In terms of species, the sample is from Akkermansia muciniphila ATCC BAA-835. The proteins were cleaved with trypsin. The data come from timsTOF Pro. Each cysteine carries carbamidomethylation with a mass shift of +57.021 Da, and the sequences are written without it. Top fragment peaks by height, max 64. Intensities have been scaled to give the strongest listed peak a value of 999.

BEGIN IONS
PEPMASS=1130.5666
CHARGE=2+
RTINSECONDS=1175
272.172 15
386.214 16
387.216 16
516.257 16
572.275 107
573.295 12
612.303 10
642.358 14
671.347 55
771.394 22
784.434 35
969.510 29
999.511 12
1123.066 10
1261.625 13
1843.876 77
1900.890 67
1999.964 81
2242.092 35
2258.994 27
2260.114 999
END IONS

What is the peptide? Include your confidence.
LFVGPQEDIYEGQIVGENPR
Reliability: 0.99
Runners-up: n/a

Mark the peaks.
parent	2260.114
y5	572.275
y18	1999.964
y16	1843.876
y17	1900.890
y6	671.347
y7	784.434
y9	969.510
b7	771.394
y3	386.214
y2	272.172
b6	642.358
y11	1261.625
b9	999.511

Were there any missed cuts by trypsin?
No, none.